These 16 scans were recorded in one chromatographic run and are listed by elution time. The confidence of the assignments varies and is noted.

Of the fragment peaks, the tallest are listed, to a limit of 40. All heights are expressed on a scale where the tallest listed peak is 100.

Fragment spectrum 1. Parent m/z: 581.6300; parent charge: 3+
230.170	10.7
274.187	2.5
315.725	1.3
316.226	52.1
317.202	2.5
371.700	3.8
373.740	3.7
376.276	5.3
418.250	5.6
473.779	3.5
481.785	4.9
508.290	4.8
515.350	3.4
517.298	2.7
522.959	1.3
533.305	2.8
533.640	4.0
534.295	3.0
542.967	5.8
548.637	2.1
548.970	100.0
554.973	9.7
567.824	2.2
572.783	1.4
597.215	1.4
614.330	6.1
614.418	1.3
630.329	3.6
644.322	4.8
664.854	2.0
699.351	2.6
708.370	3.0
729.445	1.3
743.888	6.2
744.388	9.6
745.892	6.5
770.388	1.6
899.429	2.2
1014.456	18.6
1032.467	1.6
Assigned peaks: 230.170 cleaved tag, 316.226 y3++, 317.202 b1, 373.740 y4++, 376.276 y1, 418.250 b2, 473.779 y6++, 508.290 y7-H3PO4++, 515.350 y2-NH3, 548.970 prec-H3PO4+++, 614.330 y9-H3PO4++, 614.418 y3-NH3, 630.329 b4, 664.854 y10-H3PO4++, 699.351 b5-H3PO4, 729.445 y4-NH3, 770.388 b6-H3PO4, 899.429 b7-H3PO4, 1014.456 b8-H3PO4
Suggested sequence: [TMT6plex]-STPDS[Phospho]AEDVRK[TMT6plex] [99%]
Mods: a TMT 6/10/11-plex tag on the N-terminus, phosphorylation on S5 and a TMT 6/10/11-plex tag on K11 | Theoretical neutral mass: 1741.8653 Da | Precursor mass error: +1.6 ppm | From protein: Alpha-2-HS-glycoprotein (Ahsg, P29699) | Organism: Mus musculus | Cleavage: one end was not made by the enzyme

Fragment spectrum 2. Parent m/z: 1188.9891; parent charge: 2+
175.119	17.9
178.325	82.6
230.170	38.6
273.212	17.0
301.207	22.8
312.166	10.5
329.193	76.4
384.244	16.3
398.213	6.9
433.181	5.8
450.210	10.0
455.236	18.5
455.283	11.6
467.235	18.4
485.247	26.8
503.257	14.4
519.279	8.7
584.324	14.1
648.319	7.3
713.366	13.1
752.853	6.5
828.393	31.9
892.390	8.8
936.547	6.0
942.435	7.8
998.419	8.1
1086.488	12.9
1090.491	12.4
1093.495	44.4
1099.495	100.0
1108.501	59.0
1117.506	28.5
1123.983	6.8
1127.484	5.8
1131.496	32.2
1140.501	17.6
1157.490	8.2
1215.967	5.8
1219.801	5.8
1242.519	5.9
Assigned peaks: 175.119 y1, 230.170 cleaved tag, 273.212 a1, 301.207 b1, 312.166 y3-NH3, 329.193 y3, 384.244 b2-CH4SO, 398.213 y4-H3PO4, 455.283 b3-CH4SO, 485.247 y5-H3PO4, 519.279 b3, 584.324 b4-CH4SO, 648.319 b4, 713.366 b5-CH4SO, 828.393 b6-CH4SO, 892.390 b6, 942.435 b7-CH4SO, 1086.488 b9-CH4SO
Suggested sequence: [TMT6plex]-AM[Oxidation]AEEDNGSIGEETDSS[Phospho]PGR [80%] or [TMT6plex]-AM[Oxidation]AEEDNGS[Phospho]IGEETDSSPGR [5%]
Too few site-determining ions to place the modification firmly.
From protein: Stromal interaction molecule 1 (Stim1, P70302) | Organism: Mus musculus

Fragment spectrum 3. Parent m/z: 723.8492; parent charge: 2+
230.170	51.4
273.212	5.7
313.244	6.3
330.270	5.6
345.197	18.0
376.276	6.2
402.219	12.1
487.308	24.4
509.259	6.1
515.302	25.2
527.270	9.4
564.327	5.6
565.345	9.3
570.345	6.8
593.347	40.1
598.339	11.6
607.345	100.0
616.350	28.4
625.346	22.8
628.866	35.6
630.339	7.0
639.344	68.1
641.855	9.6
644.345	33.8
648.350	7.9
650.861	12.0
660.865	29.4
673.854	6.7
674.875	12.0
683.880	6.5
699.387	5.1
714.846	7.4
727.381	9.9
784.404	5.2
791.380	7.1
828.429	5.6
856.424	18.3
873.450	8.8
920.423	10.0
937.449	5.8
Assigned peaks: 230.170 cleaved tag, 345.197 b1, 402.219 b2, 487.308 a3, 509.259 y2-H2O, 515.302 b3, 527.270 y2, 616.350 a4, 630.339 b7-H2O++, 639.344 b7++, 644.345 b4, 714.846 prec-H2O++, 727.381 b5-CH4SO, 791.380 b5, 856.424 b6-CH4SO, 920.423 b6
Suggested sequence: [TMT6plex]-DGLEM[Oxidation]EK[TMT6plex]C[Trioxidation] [90%]
Mods: a TMT 6/10/11-plex tag on the N-terminus, oxidation on M5, a TMT 6/10/11-plex tag on K7 and trioxidation on C8 | Theoretical neutral mass: 1445.6784 Da | Precursor mass error: +3.8 ppm | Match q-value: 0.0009 | From protein: Translationally-controlled tumor protein (Tpt1, P63028) | Organism: Mus musculus

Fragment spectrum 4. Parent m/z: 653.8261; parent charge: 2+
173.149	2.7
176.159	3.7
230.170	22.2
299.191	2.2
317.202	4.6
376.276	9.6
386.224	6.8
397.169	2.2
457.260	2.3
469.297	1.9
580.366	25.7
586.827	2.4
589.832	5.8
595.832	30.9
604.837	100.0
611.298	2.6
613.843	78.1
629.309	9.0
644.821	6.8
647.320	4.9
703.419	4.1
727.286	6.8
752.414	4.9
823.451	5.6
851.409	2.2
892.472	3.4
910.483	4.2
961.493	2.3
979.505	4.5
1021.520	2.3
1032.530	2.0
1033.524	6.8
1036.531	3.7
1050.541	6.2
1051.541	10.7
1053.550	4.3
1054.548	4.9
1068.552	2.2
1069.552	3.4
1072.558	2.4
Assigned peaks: 230.170 cleaved tag, 376.276 y1, 386.224 b2-H3PO4, 397.169 b1, 457.260 b3-H3PO4, 580.366 y3, 604.837 prec-H3PO4++, 629.309 b5-H3PO4, 644.821 prec-H2O++, 727.286 b5, 752.414 y5, 823.451 y6, 892.472 y7-H2O, 910.483 y7
Suggested sequence: [TMT6plex]-S[Phospho]SAGDGFK[TMT6plex] [85%] or [TMT6plex]-SS[Phospho]AGDGFK[TMT6plex] [10%]
Too few site-determining ions to place the modification firmly.
Mods: a TMT 6/10/11-plex tag on the N-terminus, phosphorylation on S1 and a TMT 6/10/11-plex tag on K8 | Theoretical neutral mass: 1305.6372 Da | Precursor mass error: +0.4 ppm | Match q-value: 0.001 | From protein: Sterol carrier protein 2 (Scp2, P32020) | Organism: Mus musculus | Cleavage: one end was not made by the enzyme

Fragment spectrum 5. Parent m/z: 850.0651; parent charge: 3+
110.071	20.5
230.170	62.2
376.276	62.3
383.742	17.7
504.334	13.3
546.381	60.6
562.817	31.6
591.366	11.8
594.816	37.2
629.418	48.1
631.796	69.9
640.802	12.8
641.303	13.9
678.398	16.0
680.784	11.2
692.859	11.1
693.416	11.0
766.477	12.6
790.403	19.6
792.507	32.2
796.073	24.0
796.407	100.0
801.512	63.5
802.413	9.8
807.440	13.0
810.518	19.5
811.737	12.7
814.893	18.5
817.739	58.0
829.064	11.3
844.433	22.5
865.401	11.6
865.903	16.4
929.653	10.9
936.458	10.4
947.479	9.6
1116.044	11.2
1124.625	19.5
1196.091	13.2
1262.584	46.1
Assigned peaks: 110.071 imm H, 230.170 cleaved tag, 376.276 y1, 546.381 y3, 562.817 y9-CH4SO++, 594.816 y9++, 629.418 y4-CH4SO, 631.796 b9-H3PO4++, 680.784 b9++, 693.416 y4, 766.477 y5-CH4SO, 947.479 b6-H3PO4, 1124.625 y9-CH4SO, 1262.584 b9-H3PO4
Suggested sequence: [TMT6plex]-ERFS[Phospho]Q[Deamidated]SAEDPSSSHM[Oxidation]GIK[TMT6plex] [65%]

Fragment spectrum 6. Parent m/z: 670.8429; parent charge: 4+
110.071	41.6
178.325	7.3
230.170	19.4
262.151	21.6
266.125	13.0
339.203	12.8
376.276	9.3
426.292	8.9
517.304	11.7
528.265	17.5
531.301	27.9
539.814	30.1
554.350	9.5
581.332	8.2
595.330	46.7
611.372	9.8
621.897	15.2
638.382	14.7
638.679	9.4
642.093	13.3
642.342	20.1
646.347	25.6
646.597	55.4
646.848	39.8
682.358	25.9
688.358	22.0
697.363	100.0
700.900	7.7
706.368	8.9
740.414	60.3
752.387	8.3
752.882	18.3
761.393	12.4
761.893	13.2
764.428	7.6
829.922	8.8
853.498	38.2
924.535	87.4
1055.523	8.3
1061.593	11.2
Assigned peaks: 110.071 imm H, 230.170 cleaved tag, 262.151 y2, 266.125 internal-HQ, 339.203 internal-QPL, 426.292 b2, 528.265 y10-H3PO4++, 531.301 b8++, 554.350 b3, 595.330 b9++, 611.372 b4, 646.347 prec-H3PO4++++, 646.597 prec-H3PO4++++ M+1, 646.848 prec-H3PO4++++ M+2, 697.363 y13-H3PO4++, 740.414 b5, 761.393 y14-H3PO4++, 761.893 y14-H3PO4++ M+1, 764.428 b12++, 829.922 y15-H3PO4++, 853.498 b6, 924.535 b7, 1055.523 y10-H3PO4, 1061.593 b8
Suggested sequence: [TMT6plex]-PVQGEIAHQPLQPTGPSS[Phospho]RESR [35%] or [TMT6plex]-PVQGEIAHQPLQPTGPS[Phospho]SRESR [35%] or [TMT6plex]-PVQGEIAHQPLQPT[Phospho]GPSSRESR [15%] or [TMT6plex]-PVQGEIAHQPLQPTGPSSRES[Phospho]R [5%]
Too few site-determining ions to place the modification firmly.
From protein: Histidine-rich calcium-binding protein (Hrc, Q9WVE4) | Organism: Mus musculus

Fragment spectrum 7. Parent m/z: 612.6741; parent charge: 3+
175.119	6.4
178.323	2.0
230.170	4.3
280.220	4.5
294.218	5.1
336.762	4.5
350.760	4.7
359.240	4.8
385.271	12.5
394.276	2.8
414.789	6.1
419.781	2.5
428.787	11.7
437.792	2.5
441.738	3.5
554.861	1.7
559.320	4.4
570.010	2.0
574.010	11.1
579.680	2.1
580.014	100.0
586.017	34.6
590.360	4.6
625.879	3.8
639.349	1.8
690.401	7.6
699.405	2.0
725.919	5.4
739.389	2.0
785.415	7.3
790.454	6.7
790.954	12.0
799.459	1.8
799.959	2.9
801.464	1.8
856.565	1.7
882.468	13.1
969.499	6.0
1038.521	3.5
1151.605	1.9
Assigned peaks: 175.119 y1, 230.170 cleaved tag, 294.218 b1++, 350.760 b2++, 359.240 y3, 385.271 b3-H2O++, 394.276 b3++, 428.787 b4-H3PO4++, 441.738 y8++, 559.320 y5, 580.014 prec-H3PO4+++, 590.360 b7-H3PO4++, 625.879 b8-H3PO4++, 639.349 b7++, 690.401 b9-H3PO4++, 725.919 b10-H3PO4++, 739.389 b9++, 785.415 y7, 856.565 b4-H3PO4, 882.468 y8, 1038.521 y10-H3PO4, 1151.605 y11-H3PO4
Suggested sequence: [TMT6plex]-K[TMT6plex]LSS[Phospho]PPQ[Deamidated]AEAIR [80%]

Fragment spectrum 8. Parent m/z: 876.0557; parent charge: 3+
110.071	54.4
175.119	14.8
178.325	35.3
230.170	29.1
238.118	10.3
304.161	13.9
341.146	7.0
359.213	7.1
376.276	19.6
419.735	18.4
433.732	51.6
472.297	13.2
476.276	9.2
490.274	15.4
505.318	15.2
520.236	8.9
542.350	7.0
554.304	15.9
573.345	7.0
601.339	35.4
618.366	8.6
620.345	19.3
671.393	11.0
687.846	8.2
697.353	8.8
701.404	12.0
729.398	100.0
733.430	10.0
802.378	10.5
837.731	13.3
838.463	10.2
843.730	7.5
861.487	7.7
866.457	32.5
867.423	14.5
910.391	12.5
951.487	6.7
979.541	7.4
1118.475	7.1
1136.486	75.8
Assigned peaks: 110.071 imm H, 175.119 y1, 230.170 cleaved tag, 304.161 y2, 341.146 internal-PEN, 359.213 b1, 433.732 b5++, 472.297 b2, 490.274 b6++, 520.236 y4, 554.304 b7++, 573.345 a3, 601.339 b3, 701.404 a4, 729.398 b4, 838.463 a5, 866.457 b5, 979.541 b6, 1118.475 y9-NH3
Suggested sequence: [TMT6plex]-ELEQHIQTS[Phospho]DPENFQSEER selected as M+1 [55%] or [TMT6plex]-ELEQHIQT[Phospho]SDPENFQSEER selected as M+1 [25%] or [TMT6plex]-ELEQHIQTSDPENFQ[Deamidated]S[Phospho]EER [5%] or [TMT6plex]-ELEQHIQTSDPEN[Deamidated]FQS[Phospho]EER [5%]
From protein: Ubiquitin carboxyl-terminal hydrolase 47 (Usp47, Q8BY87) | Organism: Mus musculus

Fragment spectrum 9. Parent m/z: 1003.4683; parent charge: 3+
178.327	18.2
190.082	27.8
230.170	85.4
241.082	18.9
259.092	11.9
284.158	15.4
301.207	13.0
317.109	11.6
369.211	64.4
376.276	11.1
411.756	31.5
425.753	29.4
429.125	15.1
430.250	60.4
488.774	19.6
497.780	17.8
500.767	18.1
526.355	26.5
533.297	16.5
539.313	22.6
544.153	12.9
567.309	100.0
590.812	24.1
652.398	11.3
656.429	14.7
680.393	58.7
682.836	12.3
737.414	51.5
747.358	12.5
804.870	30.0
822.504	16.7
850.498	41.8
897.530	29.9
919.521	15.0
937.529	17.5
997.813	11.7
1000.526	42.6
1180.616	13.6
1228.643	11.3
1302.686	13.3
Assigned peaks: 190.082 y2, 230.170 cleaved tag, 284.158 b3++, 301.207 b1, 317.109 internal-SGGD, 369.211 b5++, 425.753 b6++, 430.250 b2, 488.774 b8-H2O++, 497.780 b8++, 526.355 internal-PAK[TMT6plex], 533.297 b9++, 539.313 a3, 567.309 b3, 590.812 b10++, 652.398 a4, 680.393 b4, 682.836 b12-H3PO4++, 737.414 b5, 747.358 b13-H3PO4++, 804.870 b14-H3PO4++, 822.504 a6, 850.498 b6, 919.521 b7-H2O, 937.529 b7, 1180.616 b10, 1302.686 y12
Suggested sequence: [TMT6plex]-AEHLGLSGADS[Phospho]DEDPAK[TMT6plex]SASGGDLNG [99%]
Mods: a TMT 6/10/11-plex tag on the N-terminus, phosphorylation on S11 and a TMT 6/10/11-plex tag on K17 | Theoretical neutral mass: 3007.3814 Da | Precursor mass error: +0.6 ppm | From protein: Protein cordon-bleu (Cobl, Q5NBX1) | Organism: Mus musculus | Cleavage: one end was not made by the enzyme

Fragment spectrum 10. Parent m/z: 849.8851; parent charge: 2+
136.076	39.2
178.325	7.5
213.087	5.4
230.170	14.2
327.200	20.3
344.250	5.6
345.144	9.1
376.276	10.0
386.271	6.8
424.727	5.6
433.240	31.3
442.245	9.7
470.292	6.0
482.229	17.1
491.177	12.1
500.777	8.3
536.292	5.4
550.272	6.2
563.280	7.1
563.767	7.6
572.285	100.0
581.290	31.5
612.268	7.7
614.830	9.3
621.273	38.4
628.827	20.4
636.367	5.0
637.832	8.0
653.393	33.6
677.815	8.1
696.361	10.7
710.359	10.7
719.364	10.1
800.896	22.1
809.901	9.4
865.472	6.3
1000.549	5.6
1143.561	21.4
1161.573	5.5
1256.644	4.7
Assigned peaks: 136.076 imm Y, 213.087 internal-PD, 230.170 cleaved tag, 345.144 y2, 386.271 b1, 433.240 b6-H3PO4++, 470.292 b2-NH3, 482.229 b6++, 491.177 internal-PDYD, 572.285 b8-H3PO4++, 612.268 b8-H2O++, 621.273 b8++, 628.827 b9-H3PO4++, 653.393 b4-H3PO4, 677.815 b9++, 710.359 b10-H3PO4++, 800.896 prec-H3PO4++, 865.472 b6-H3PO4, 1143.561 b8-H3PO4, 1256.644 b9-H3PO4
Suggested sequence: [TMT6plex]-RTPS[Phospho]PDYDLYY [95%]
Mods: a TMT 6/10/11-plex tag on the N-terminus and phosphorylation on S4 | Theoretical neutral mass: 1697.7541 Da | Precursor mass error: +0.9 ppm | From protein: Titin (Ttn, A2ASS6) | Organism: Mus musculus | Cleavage: one end was not made by the enzyme

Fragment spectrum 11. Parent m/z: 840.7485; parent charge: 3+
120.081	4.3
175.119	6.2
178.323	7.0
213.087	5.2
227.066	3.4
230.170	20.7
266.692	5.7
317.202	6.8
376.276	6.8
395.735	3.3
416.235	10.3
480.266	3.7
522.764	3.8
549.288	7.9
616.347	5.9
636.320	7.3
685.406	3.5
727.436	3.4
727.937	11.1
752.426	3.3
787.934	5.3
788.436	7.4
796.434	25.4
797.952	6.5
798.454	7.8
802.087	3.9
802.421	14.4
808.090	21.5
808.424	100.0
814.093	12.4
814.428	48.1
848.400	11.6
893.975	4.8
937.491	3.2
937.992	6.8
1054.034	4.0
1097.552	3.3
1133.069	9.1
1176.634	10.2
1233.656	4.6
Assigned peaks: 175.119 y1, 230.170 cleaved tag, 266.692 y2++, 317.202 b1, 395.735 y4++, 480.266 b2, 549.288 b3-H3PO4, 616.347 y8++, 636.320 b4-H3PO4, 848.400 b6-H3PO4
Suggested sequence: [TMT6plex]-SYS[Phospho]SPDITQALQEEEK[TMT6plex]R selected as M+1 [45%] or [TMT6plex]-SYSS[Phospho]PDITQALQEEEK[TMT6plex]R selected as M+1 [30%]
Too few site-determining ions to place the modification firmly.

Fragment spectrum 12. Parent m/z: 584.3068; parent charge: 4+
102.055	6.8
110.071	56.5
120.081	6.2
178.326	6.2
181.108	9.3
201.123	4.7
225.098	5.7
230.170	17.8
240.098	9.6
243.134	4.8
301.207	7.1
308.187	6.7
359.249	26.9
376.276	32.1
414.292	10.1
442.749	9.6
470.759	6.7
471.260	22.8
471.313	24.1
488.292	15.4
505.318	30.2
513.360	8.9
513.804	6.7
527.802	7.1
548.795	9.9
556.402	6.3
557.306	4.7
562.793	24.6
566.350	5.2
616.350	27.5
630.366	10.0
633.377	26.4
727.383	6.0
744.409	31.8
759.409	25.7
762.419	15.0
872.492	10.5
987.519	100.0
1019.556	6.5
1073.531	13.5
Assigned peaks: 102.055 imm E, 230.170 cleaved tag, 308.187 y3-H2O++, 359.249 y1-NH3, 376.276 y1, 488.292 y2-NH3, 505.318 y2, 616.350 y3-NH3, 633.377 y3, 744.409 y4-H2O, 762.419 y4, 1019.556 y7, 1073.531 b7
Suggested sequence: [TMT6plex]-LEQQTDD[Methyl]LEGSLEQEK[TMT6plex] [15%] or [TMT6plex]-LEQQTD[Methyl]DLEGSLEQEK[TMT6plex] [15%] or [TMT6plex]-LE[Methyl]QQTDDLEGSLEQEK[TMT6plex] [10%]
Too few site-determining ions to place the modification firmly.

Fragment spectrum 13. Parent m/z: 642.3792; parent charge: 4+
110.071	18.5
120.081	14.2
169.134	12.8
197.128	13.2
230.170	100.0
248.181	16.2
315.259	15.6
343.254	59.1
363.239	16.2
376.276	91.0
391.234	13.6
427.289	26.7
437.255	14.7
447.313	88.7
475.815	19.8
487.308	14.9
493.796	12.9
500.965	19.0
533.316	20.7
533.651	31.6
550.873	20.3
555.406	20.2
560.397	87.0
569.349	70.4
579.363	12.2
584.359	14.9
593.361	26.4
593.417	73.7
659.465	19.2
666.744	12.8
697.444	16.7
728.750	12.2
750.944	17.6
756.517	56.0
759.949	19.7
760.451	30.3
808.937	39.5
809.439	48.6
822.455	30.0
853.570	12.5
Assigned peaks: 169.134 internal-PV-CO, 197.128 internal-PV, 230.170 cleaved tag, 315.259 a1, 343.254 b1, 376.276 y1, 391.234 internal-PPPV, 427.289 y6++, 447.313 y2, 475.815 y7++, 487.308 internal-K[TMT6plex]E, 560.397 y3, 569.349 b3, 584.359 internal-K[TMT6plex]EP, 659.465 y4, 697.444 internal-PIK[TMT6plex]E, 756.517 y5, 759.949 b10-H3PO4++, 760.451 b10-H3PO4++ M+1, 808.937 b10++, 809.439 b10++ M+1, 822.455 b6-H3PO4, 853.570 y6
Suggested sequence: [TMT6plex]-IPEPSS[Phospho]PIK[TMT6plex]EPPPVLAK[TMT6plex] [80%] or [TMT6plex]-IPEPS[Phospho]SPIK[TMT6plex]EPPPVLAK[TMT6plex] [20%]
Too few site-determining ions to place the modification firmly.
From protein: Myopalladin (Mypn, Q5DTJ9) | Organism: Mus musculus

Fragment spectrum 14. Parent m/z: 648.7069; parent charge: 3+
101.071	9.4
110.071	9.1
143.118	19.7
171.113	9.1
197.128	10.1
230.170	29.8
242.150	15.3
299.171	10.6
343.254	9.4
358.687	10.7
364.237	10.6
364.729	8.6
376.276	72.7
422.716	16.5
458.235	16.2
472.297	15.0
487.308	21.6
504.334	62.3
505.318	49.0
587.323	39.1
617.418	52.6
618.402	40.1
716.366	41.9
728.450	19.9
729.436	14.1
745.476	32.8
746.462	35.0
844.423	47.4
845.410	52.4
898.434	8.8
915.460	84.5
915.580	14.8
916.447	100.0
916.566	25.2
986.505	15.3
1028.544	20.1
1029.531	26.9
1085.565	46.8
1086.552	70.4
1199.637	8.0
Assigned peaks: 101.071 imm Q, 143.118 internal-IG-CO, 171.113 internal-IG, 230.170 cleaved tag, 242.150 internal-IQ, 299.171 internal-GIQ, 343.254 b1, 376.276 y1, 472.297 b2, 487.308 y2-H2O, 505.318 y2, 587.323 b3, 618.402 y3, 716.366 b4, 728.450 y4-H2O, 729.436 y4-NH3, 746.462 y4, 844.423 b5, 898.434 b6-NH3, 915.460 b6, 916.566 y6, 1028.544 b7, 1085.565 b8
Suggested sequence: [TMT6plex]-IEDEQAIGIQLQ[Deamidated]K[TMT6plex] [65%] or [TMT6plex]-IEDEQAIGIQ[Deamidated]LQK[TMT6plex] [15%] or [TMT6plex]-IEDEQAIGIQLQK[TMT6plex] selected as M+1 [10%]
From protein: Myosin-2 (Myh2, G3UW82) | Organism: Mus musculus

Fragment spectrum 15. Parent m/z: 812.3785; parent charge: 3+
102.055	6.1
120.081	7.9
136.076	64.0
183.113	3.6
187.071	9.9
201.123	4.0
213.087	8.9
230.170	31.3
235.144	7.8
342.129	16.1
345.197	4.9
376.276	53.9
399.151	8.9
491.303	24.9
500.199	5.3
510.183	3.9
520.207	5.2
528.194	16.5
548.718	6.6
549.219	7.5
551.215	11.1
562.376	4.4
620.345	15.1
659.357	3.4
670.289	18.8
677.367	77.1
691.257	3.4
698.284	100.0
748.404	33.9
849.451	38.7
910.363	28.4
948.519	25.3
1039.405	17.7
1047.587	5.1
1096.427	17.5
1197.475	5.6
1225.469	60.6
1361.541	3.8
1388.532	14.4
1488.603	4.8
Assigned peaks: 102.055 imm E, 120.081 imm F, 136.076 imm Y, 183.113 internal-VT-H2O, 187.071 internal-EG, 201.123 internal-VT, 213.087 internal-PD, 230.170 cleaved tag, 342.129 internal-PDE, 345.197 b1, 376.276 y1, 399.151 internal-PDEG, 491.303 y2, 528.194 internal-PDEGE, 551.215 b3, 620.345 y3, 659.357 y4-H2O, 670.289 a4, 677.367 y4, 691.257 internal-PDEGEY, 698.284 b4, 748.404 y5, 849.451 y6, 910.363 b6, 948.519 y7, 1039.405 b7, 1047.587 y8, 1096.427 b8, 1197.475 a9, 1225.469 b9, 1388.532 b10
Suggested sequence: [TMT6plex]-DC[Methylthio]GFPDEGEYVVTAGQ[Deamidated]DK[TMT6plex] [99%]
Mods: a TMT 6/10/11-plex tag on the N-terminus, methylthio (MMTS) blocking on C2, deamidation on Q16 and a TMT 6/10/11-plex tag on K18 | Theoretical neutral mass: 2434.1074 Da | Precursor mass error: +2.6 ppm | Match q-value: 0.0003 | From protein: Titin (Ttn, A2ASS6) | Organism: Mus musculus

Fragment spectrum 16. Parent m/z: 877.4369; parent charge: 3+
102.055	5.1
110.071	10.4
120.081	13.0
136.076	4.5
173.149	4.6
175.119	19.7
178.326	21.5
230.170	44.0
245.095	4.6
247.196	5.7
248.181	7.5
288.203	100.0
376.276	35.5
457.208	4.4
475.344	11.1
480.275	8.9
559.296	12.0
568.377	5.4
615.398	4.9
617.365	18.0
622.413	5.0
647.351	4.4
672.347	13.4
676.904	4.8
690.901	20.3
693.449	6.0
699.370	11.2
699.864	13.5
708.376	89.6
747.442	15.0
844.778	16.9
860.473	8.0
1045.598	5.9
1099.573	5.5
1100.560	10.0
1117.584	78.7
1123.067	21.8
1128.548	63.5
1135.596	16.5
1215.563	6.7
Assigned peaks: 102.055 imm E, 120.081 imm F, 175.119 y1, 230.170 cleaved tag, 288.203 y2, 457.208 internal-N[Deamidated]PPF, 480.275 y8++, 559.296 b8-H3PO4++, 568.377 b3-H3PO4, 647.351 y5, 672.347 internal-PFDVGR, 699.370 y12-H2O++, 699.864 y12-NH3++, 708.376 y12++, 844.778 prec-H3PO4+++, 860.473 y7, 1117.584 b8-H3PO4, 1123.067 b18-H3PO4++, 1215.563 b8
Suggested sequence: [TMT6plex]-RLS[Phospho]FEASN[Deamidated]PPFDVGRPFDLR [90%]
Mods: a TMT 6/10/11-plex tag on the N-terminus, phosphorylation on S3 and deamidation on N8 | Theoretical neutral mass: 2629.2893 Da | Precursor mass error: -0.2 ppm | From protein: Transmembrane protein 131 (Tmem131, O70472) | Organism: Mus musculus

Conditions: Taxonomy: Mus musculus. Sample details: strain: C57BL/6J; material: quadriceps muscle; extract: TiO2 phosphopeptide enrichment (acetyl-lysine flow-through); sex: male; mixed groups: young, aged, aged + Corylin, pooled reference. Cleavage enzyme: trypsin. The instrument used was Orbitrap Fusion Lumos.